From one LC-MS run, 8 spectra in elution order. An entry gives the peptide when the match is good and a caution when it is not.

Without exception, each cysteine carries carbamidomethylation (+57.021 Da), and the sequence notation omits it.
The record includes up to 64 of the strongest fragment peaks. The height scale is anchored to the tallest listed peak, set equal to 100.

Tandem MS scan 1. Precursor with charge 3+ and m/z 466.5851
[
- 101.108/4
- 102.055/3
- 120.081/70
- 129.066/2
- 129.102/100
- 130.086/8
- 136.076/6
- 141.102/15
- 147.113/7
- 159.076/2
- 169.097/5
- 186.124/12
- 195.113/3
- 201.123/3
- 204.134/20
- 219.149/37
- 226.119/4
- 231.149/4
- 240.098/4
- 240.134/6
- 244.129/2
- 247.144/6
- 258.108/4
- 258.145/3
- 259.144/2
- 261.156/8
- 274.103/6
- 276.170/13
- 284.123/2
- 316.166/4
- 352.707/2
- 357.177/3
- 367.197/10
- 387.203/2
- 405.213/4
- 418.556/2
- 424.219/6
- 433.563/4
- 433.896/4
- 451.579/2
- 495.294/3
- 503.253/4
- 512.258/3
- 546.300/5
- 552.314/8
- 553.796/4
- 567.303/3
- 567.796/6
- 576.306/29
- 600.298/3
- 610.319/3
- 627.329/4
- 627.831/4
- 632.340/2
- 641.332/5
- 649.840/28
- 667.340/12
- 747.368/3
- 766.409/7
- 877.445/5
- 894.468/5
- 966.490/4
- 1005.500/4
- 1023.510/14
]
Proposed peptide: no reliable match

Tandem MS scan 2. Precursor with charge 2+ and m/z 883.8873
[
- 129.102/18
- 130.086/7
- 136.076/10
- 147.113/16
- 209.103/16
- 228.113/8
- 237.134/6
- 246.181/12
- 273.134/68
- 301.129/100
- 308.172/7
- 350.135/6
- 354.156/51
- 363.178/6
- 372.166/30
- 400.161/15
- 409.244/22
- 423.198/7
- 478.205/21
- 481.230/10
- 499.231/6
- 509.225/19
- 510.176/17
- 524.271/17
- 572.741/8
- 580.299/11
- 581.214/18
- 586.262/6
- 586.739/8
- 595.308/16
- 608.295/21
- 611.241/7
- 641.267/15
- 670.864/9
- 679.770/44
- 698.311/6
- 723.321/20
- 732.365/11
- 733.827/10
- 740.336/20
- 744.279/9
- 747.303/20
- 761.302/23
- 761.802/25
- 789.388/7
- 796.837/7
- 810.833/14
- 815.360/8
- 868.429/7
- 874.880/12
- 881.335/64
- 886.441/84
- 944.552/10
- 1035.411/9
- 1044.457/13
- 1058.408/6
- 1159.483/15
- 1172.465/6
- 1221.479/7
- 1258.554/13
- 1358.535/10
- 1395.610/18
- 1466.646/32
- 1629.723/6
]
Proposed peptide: no peptide assigned

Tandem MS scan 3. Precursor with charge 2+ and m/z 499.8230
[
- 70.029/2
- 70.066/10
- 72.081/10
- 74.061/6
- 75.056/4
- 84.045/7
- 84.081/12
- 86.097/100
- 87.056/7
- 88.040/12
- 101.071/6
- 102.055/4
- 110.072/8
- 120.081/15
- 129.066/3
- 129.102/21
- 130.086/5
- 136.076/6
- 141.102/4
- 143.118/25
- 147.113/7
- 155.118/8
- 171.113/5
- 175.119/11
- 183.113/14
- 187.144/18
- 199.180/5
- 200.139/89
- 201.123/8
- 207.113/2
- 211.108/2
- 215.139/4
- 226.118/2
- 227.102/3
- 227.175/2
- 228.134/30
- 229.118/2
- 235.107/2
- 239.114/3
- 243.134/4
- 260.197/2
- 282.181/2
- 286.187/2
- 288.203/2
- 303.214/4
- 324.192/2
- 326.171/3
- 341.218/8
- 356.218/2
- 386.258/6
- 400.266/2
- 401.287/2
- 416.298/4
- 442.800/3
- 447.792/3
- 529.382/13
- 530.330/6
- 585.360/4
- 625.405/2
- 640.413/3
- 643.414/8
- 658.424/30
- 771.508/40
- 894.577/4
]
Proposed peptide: NLLELIRK 99%
Peak labels: 147.113 [y_1 +K], 303.214 [y_2 +R], 416.298 [y_3 +I], 529.382 [y_4 +L], 658.424 [y_5 +E], 771.508 [y_6 +L], 386.258 [y_6 2+], 442.800 [y_7 2+ +L], 228.134 [b_2 +NL], 341.218 [b_3 +L], 129.102 [y_1-H2O], 130.086 [y_1-NH3], 286.187 [y_2-NH3], 640.413 [y_5-H2O], 211.108 [b_2-NH3], 324.192 [b_3-NH3], 87.056 [a_1], 200.139 [a_2], 199.180 [LL-CO internal], 215.139 [LE-CO internal], 227.175 [LL internal], 243.134 [LE internal], 356.218 [LLE internal], 84.045 [imm E-H2O], 84.081 [imm K-NH3], 86.097 [imm L/I], 102.055 [imm E]

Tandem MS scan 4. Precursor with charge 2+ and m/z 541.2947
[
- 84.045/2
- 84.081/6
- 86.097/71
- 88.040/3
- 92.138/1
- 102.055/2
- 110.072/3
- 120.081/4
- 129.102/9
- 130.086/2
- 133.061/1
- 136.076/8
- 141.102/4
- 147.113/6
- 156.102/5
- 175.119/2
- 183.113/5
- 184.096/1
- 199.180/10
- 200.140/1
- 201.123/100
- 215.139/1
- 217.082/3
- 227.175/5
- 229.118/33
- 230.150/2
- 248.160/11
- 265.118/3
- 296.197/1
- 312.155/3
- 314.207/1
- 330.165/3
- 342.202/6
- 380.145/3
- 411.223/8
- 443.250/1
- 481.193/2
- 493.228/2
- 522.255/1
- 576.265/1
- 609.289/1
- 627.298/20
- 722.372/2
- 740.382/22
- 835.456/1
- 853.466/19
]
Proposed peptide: DIILSEYTK 95%
Peak labels: 147.113 [y_1 +K], 248.160 [y_2 +T], 411.223 [y_3 +Y], 627.298 [y_5 +SE], 740.382 [y_6 +L], 853.466 [y_7 +I], 229.118 [b_2 +DI], 342.202 [b_3 +I], 129.102 [y_1-H2O], 130.086 [y_1-NH3], 230.150 [y_2-H2O], 522.255 [y_4-H2O], 609.289 [y_5-H2O], 722.372 [y_6-H2O], 835.456 [y_7-H2O], 88.040 [a_1], 201.123 [a_2], 314.207 [a_3], 199.180 [II-CO internal], 217.082 [SE internal], 227.175 [II internal], 265.118 [YT internal], 312.155 [LSE-H2O internal], 330.165 [LSE internal], 380.145 [SEY internal], 443.250 [ILSE internal], 481.193 [SEYT internal], 493.228 [LSEY internal], 84.045 [imm E-H2O], 84.081 [imm K-NH3], 86.097 [imm L/I], 102.055 [imm E], 136.076 [imm Y]

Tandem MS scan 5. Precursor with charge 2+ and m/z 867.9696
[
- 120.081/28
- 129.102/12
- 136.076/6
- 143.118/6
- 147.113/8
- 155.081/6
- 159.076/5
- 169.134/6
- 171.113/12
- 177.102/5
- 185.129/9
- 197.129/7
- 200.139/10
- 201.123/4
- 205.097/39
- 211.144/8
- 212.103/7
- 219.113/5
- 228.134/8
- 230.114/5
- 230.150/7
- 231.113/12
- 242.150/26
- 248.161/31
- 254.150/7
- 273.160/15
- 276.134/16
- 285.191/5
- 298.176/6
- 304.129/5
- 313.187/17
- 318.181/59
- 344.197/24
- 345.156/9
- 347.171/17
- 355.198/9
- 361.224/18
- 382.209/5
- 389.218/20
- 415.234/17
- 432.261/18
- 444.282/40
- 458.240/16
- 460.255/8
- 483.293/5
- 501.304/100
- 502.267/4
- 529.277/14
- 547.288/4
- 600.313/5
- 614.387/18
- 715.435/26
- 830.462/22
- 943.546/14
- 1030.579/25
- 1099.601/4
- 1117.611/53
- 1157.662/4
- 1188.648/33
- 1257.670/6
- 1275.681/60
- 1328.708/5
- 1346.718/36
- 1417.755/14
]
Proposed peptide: no confident match

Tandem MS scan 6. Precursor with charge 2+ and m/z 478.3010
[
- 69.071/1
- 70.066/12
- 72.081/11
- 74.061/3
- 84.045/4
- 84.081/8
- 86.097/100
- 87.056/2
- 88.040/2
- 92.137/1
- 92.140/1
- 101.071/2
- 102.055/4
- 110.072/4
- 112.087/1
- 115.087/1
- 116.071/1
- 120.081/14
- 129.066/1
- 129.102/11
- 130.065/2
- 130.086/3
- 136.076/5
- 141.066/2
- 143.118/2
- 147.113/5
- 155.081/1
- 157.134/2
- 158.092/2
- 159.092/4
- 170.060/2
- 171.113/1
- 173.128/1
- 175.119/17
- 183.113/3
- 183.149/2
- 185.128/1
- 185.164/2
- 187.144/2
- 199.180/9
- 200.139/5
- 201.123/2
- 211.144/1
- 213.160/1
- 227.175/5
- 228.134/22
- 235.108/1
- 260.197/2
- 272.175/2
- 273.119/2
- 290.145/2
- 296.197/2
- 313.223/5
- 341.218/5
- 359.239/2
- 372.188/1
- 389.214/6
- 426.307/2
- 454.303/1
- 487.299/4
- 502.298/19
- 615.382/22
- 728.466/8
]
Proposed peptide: GGLLLLVDR 95%
Peak labels: 175.119 [y_1 +R], 290.145 [y_2 +D], 389.214 [y_3 +V], 502.298 [y_4 +L], 615.382 [y_5 +L], 728.466 [y_6 +L], 228.134 [b_3 +GGL], 341.218 [b_4 +L], 454.303 [b_5 +L], 158.092 [y_1-NH3], 273.119 [y_2-NH3], 372.188 [y_3-NH3], 87.056 [a_2], 200.139 [a_3], 313.223 [a_4], 426.307 [a_5], 143.118 [GL-CO internal], 171.113 [GL internal], 185.164 [LV-CO internal], 199.180 [LL-CO internal], 213.160 [LV internal], 227.175 [LL internal], 72.081 [imm V], 86.097 [imm L/I], 88.040 [imm D], 112.087 [imm R-NH3]

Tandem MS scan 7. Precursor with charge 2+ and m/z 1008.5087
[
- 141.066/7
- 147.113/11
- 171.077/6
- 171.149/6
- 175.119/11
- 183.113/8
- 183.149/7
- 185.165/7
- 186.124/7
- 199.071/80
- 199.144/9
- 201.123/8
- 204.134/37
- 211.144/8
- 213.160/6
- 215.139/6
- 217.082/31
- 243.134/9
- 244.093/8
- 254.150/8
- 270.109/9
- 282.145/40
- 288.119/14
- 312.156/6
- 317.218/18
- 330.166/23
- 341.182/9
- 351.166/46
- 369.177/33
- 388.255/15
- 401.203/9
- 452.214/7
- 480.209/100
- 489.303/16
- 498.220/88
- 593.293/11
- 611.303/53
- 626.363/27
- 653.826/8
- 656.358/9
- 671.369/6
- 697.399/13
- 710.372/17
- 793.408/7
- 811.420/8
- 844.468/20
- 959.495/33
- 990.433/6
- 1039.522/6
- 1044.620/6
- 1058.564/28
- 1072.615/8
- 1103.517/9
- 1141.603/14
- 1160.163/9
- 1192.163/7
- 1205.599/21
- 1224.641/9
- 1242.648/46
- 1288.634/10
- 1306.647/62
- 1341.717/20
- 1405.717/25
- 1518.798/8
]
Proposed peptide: no confident match

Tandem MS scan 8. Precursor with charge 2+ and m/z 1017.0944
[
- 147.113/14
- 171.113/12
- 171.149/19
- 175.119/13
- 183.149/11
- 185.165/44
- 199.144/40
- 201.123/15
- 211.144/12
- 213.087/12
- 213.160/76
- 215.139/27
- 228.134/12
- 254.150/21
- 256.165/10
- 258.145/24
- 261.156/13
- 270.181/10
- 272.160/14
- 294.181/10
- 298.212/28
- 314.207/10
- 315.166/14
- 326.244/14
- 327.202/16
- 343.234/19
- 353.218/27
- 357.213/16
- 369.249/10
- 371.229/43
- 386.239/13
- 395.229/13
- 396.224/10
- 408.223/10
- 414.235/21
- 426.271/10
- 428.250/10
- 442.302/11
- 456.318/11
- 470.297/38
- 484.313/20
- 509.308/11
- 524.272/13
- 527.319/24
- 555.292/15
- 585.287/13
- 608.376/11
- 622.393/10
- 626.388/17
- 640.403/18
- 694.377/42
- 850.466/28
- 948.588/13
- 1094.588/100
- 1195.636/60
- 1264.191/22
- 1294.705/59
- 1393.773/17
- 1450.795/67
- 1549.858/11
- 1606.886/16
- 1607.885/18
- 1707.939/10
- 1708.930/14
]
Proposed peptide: unknown

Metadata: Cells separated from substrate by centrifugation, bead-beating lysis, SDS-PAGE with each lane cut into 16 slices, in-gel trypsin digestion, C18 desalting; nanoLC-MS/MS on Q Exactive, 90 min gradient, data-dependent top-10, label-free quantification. The peptides come from proteins digested with trypsin. Run on Q Exactive, fragmented with HCD.